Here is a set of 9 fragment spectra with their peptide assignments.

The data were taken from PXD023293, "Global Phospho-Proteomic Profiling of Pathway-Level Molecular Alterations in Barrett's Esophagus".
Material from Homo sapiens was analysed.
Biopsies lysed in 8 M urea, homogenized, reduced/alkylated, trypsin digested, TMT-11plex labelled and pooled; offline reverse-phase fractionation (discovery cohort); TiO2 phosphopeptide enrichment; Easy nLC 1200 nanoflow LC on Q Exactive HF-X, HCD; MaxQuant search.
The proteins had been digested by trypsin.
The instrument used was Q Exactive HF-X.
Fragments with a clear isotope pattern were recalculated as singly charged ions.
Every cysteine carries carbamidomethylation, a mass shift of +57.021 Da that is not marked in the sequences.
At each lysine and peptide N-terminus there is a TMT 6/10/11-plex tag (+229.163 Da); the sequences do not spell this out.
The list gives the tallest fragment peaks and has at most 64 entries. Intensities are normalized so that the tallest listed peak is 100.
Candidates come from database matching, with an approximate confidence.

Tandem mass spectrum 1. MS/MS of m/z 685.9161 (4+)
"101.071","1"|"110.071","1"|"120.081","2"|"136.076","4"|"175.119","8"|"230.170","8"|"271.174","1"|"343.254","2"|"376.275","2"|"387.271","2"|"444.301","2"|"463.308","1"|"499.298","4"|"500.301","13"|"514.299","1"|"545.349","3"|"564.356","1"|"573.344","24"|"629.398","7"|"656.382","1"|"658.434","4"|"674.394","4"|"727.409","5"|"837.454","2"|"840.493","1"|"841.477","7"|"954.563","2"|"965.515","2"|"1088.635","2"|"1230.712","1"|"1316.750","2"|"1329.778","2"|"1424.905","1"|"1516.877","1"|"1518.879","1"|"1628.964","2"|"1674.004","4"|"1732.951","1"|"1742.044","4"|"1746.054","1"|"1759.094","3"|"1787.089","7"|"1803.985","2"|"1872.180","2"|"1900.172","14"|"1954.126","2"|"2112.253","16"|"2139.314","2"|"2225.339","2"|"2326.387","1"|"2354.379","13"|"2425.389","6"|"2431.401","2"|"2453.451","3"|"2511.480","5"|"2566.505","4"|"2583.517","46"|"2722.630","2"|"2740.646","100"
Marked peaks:
mz,ion
175.119,y1
230.170,cleaved tag
271.174,y2-NH3
387.271,y3
629.398,y5
841.477,y7
954.563,y8
1088.635,b6
1316.750,b8
1424.905,y10
1674.004,b9
1759.094,a10
1787.089,b10
1872.180,a11
1900.172,b11
2112.253,b13
2139.314,y14
2225.339,b14
2326.387,a15
2354.379,b15
2453.451,b16
2740.646,precursor
Sequences that fit: {"SGVEKEVEKLLPDLEVLR": "99%"}
PTMs: only the fixed ones; Precursor error: -0.1 ppm; Source protein: Envoplakin (EVPL, Q92817)

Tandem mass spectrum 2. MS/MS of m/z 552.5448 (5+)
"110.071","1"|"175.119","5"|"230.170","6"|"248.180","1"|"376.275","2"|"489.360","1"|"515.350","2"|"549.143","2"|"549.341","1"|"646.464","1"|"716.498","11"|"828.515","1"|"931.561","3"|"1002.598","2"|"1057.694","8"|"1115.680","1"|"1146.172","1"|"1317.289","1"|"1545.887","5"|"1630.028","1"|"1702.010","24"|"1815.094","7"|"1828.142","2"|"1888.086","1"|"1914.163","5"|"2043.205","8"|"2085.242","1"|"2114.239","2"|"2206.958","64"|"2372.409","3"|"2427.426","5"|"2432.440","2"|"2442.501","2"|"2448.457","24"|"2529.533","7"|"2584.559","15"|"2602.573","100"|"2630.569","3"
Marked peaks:
mz,ion
175.119,y1
230.170,cleaved tag
515.350,y2-NH3
549.143,precursor-NH3^5
549.341,b6-H2O++
646.464,a2
716.498,y4
828.515,y5-NH3
931.561,b4
1002.598,b5
1057.694,y7
1115.680,b6
1702.010,b9
1815.094,b10
1828.142,y12
1914.163,b11
2043.205,b12
2085.242,y14
2114.239,b13
2442.501,y15
Sequences that fit: {"SKQEALKNDLVEALKR": "99%"}
PTMs: only the fixed ones; Precursor error: -0.4 ppm; Source protein: F-actin-capping protein subunit beta (CAPZB, P47756)

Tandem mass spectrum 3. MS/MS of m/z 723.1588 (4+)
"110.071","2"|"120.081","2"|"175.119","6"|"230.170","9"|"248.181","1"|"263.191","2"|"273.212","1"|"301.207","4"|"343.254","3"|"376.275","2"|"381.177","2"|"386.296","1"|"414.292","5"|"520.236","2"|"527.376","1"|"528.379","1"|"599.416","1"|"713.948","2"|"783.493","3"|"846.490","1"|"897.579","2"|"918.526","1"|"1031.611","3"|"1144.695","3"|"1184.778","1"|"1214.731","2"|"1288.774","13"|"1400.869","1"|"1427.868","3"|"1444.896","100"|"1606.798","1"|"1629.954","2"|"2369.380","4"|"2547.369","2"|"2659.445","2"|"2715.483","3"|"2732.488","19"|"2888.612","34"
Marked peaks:
mz,ion
175.119,y1
230.170,cleaved tag
343.254,b1
386.296,a2
414.292,b2
520.236,y4
1184.778,b7
2547.369,y19
2715.483,b19
Sequences that fit: {"LATALQKLEEAEKAADESER": "90%"}
PTMs: only the fixed ones; Precursor error: -0.1 ppm

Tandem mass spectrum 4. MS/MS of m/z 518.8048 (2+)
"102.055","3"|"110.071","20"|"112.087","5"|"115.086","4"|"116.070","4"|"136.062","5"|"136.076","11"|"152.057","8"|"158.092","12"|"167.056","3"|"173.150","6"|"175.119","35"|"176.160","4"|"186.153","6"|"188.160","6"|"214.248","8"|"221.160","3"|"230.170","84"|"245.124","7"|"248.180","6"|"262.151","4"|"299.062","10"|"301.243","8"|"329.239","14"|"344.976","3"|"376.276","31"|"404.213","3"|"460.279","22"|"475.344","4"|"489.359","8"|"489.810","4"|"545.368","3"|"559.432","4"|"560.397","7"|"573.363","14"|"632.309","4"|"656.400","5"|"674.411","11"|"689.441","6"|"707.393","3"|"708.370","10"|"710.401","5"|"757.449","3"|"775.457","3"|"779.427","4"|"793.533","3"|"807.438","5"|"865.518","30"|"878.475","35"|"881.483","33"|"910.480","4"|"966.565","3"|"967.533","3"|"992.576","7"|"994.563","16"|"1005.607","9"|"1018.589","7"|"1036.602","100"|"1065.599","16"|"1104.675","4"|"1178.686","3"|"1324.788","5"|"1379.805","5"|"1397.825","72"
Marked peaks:
mz,ion
112.087,R-NH3 immonium
158.092,y1-NH3
175.119,y1
230.170,cleaved tag
245.124,y2-NH3
262.151,y2
301.243,a1
329.239,b1
460.279,b2
545.368,a3
573.363,b3
656.400,b4-H2O
674.411,b4
708.370,y6
757.449,b5-H2O
775.457,b5
1036.602,precursor
Sequences that fit: {"VMITTSR": "98%"}
PTMs: only the fixed ones; Precursor error: +0.1 ppm; Source protein: U3 small nucleolar ribonucleoprotein protein IMP4 (IMP4, Q96G21)

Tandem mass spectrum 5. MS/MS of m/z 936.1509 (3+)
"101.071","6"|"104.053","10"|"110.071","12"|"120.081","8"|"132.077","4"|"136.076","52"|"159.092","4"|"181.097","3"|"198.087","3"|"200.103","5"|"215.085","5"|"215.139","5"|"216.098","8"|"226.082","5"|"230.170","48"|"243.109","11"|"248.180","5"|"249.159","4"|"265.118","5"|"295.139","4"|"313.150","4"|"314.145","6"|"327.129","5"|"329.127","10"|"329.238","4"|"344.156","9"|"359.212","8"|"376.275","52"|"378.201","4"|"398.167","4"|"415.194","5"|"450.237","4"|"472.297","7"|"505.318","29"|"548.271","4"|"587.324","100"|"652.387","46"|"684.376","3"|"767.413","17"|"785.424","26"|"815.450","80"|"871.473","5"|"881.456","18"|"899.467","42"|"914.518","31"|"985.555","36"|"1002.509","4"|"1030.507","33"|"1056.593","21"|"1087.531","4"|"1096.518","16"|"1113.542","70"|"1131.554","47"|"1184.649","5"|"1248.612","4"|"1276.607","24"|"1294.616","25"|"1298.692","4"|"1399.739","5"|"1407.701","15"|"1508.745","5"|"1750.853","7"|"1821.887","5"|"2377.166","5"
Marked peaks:
mz,ion
101.071,Q immonium
104.053,M immonium
120.081,F immonium
136.076,Y immonium
198.087,TN-H2O internal
200.103,QA internal
215.139,IT internal
216.098,TN internal
230.170,cleaved tag
243.109,NQ internal
265.118,TY internal
295.139,PTN-H2O internal
313.150,PTN internal
314.145,NQA internal
344.156,TNQ internal
359.212,b1
376.275,y1
378.201,TYI internal
415.194,TNQA internal
472.297,b2
505.318,y2
587.324,b3
652.387,y3
684.376,b4
767.413,b5-H2O
785.424,b5
815.450,y4
871.473,a6
881.456,b6-H2O
899.467,b6
914.518,y5
985.555,y6
1002.509,y15-H2O++
1030.507,b7
1056.593,y7
1113.542,b8-H2O
1131.554,b8
1184.649,y8
1276.607,b9-H2O
1294.616,b9
1298.692,y9
1399.739,y10
1407.701,b10
1508.745,b11
1750.853,b13
1821.887,b14
Sequences that fit: {"ELDPTNMTYITNQAAVYFEK": "99%"}
PTMs: only the fixed ones; Precursor error: +0.3 ppm; Source protein: Stress-induced-phosphoprotein 1 (STIP1, P31948)

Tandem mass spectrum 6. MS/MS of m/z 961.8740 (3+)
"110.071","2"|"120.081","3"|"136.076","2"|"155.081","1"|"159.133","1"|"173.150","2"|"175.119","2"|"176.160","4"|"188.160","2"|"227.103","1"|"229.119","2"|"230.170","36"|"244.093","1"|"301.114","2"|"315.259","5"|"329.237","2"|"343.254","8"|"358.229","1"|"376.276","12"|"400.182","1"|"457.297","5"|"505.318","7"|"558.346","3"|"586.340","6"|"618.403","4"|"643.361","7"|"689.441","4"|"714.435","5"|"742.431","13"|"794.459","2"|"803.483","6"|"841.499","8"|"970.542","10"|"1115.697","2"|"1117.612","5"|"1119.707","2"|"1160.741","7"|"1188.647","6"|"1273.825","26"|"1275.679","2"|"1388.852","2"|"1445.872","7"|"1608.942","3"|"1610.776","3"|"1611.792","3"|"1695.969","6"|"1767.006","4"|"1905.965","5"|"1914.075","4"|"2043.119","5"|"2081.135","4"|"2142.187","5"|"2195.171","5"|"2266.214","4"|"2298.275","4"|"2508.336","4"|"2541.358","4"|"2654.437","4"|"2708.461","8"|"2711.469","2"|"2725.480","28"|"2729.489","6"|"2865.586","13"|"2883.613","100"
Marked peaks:
mz,ion
120.081,F immonium
136.076,Y immonium
229.119,VE internal
230.170,cleaved tag
244.093,NE internal
301.114,NEG internal
315.259,a1
343.254,b1
376.276,y1
400.182,NEGV internal
457.297,b2
505.318,y2
558.346,a3
586.340,b3
618.403,y3
643.361,b4
689.441,y4
714.435,y9-H2O++
742.431,b5
803.483,y5
841.499,b6
970.542,b7
1117.612,b8
1160.741,y6
1188.647,b9
1273.825,y7
1275.679,b10
1388.852,y8
1445.872,y9
1608.942,y10
1695.969,y11
1767.006,y12
1914.075,y13
2043.119,y14
2081.135,b15
2142.187,y15
2195.171,b16
2266.214,b17
2298.275,y17
2508.336,b19
2541.358,y19
2883.613,precursor
Sequences that fit: {"LNEGVVEFASYGDLKNAIEK": "99%"}
PTMs: only the fixed ones; Precursor error: +0.1 ppm; Source protein: Serine/arginine-rich splicing factor 5 (SRSF5, Q13243)

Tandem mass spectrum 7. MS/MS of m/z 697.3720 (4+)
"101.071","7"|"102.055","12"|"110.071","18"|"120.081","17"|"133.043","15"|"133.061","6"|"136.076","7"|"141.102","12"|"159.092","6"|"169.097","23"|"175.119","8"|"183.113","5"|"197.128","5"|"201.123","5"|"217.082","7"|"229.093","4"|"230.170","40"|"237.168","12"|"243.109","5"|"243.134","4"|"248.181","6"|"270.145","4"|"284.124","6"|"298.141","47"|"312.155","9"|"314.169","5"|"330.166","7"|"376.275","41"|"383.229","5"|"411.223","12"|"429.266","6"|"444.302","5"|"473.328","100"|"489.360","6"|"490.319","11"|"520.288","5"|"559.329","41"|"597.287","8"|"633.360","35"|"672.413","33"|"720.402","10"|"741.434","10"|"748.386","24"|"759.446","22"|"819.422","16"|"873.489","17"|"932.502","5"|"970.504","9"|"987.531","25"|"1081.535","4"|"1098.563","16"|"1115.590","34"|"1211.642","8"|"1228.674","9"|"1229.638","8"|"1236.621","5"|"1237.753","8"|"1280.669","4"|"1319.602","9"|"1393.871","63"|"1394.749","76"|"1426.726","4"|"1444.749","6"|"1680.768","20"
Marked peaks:
mz,ion
101.071,Q immonium
102.055,E immonium
133.043,C(cam) immonium
141.102,PA-CO internal
169.097,PA internal
183.113,LS-H2O internal
201.123,LS internal
217.082,SE internal
229.093,NN internal
230.170,cleaved tag
237.168,y2++
243.109,NQ internal
243.134,EI internal
298.141,PAE internal
312.155,LSE-H2O internal
314.169,AEL internal
330.166,LSE internal
376.275,y1
411.223,EIPA internal
444.302,b2
473.328,y2
559.329,b3
597.287,PAELAD internal
633.360,y3
672.413,b4
741.434,b5-H2O
748.386,y4
759.446,b5
819.422,y5
873.489,b6
932.502,y6
970.504,b7-NH3
987.531,b7
1098.563,b8-NH3
1115.590,b8
1211.642,b9-NH3
1228.674,b9
1229.638,y9
1426.726,b11-H2O
1444.749,b11
Sequences that fit: {"TLDLSNNQLSEIPAELADCPK": "99%"}
PTMs: only the fixed ones; Precursor error: +0.6 ppm; Source protein: Leucine-rich repeat-containing protein 47 (LRRC47, Q8N1G4)

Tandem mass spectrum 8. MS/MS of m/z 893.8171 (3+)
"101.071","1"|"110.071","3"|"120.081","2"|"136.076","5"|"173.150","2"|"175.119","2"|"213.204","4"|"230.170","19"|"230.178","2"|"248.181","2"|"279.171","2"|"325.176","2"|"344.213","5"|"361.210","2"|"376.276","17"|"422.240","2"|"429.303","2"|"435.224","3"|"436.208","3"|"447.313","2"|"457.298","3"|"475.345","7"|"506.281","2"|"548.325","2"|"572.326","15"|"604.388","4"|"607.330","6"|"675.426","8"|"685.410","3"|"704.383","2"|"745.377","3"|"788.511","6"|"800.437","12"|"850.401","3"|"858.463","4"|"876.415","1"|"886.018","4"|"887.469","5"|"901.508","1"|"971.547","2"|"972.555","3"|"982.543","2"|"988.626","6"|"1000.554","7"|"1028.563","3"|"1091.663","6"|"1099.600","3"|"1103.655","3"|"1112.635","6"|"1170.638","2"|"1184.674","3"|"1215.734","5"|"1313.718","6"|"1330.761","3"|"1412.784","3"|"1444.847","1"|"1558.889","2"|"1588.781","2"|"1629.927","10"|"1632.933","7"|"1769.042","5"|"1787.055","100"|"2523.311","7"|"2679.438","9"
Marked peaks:
mz,ion
230.170,cleaved tag
361.210,b1
376.276,y1
548.325,y3
745.377,b5
858.463,b6
971.547,b7
1091.663,y5
1588.781,b12
2679.438,precursor
Sequences that fit: {"MGPTELLIEMEDWKGDK": "90%"}
PTMs: only the fixed ones; Precursor error: +1.0 ppm; Source protein: Fibrinogen beta chain (FGB, P02675)

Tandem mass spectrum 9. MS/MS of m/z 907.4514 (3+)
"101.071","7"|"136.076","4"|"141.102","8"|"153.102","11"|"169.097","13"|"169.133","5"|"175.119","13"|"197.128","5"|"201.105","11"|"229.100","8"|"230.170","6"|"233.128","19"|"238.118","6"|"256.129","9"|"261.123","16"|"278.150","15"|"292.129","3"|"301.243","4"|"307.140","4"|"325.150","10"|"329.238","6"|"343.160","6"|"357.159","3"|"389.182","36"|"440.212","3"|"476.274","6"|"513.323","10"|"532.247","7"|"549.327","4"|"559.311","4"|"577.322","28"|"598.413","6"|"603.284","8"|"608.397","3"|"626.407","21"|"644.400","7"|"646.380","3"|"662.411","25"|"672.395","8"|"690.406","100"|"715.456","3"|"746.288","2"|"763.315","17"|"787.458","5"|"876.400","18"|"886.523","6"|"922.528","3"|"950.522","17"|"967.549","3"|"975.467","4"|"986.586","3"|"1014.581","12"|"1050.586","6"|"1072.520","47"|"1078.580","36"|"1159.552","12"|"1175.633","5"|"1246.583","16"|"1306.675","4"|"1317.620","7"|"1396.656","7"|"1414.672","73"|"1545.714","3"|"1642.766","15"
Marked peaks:
mz,ion
101.071,Q immonium
136.076,Y immonium
141.102,PA-CO internal
169.097,PA internal
169.133,PV-CO internal
175.119,y1
197.128,PV internal
201.105,PM-CO internal
229.100,PM internal
230.170,cleaved tag
233.128,PY-CO internal
238.118,y4++
256.129,PAS internal
261.123,PY internal
292.129,YQ internal
301.243,a1
329.238,b1
343.160,PASS internal
357.159,QPM internal
389.182,PYQ internal
440.212,PASSP internal
476.274,b2
513.323,b3-CH4SO
532.247,y5
549.327,a3
559.311,b3-H2O
577.322,b3
603.284,y6
626.407,b4-CH4SO
662.411,a4
672.395,b4-H2O
690.406,b4
746.288,y7-NH3
763.315,y7
787.458,b5
876.400,y8
886.523,b6-CH4SO
922.528,a6
950.522,b6
975.467,y9
1014.581,b7-CH4SO
1050.586,a7
1072.520,y10
1078.580,b7
1159.552,y11
1175.633,b8
1246.583,y12
1306.675,b9
1317.620,y13
1396.656,y14-H2O
1414.672,y14
1545.714,y15
1642.766,y16
Sequences that fit: {"VM[Oxidation]TIPYQPMPASSPVICAGGQDR": "99%"}
PTMs: oxidation on M2; Precursor error: -0.4 ppm; Source protein: Poly(rC)-binding protein 1 (PCBP1, Q15365)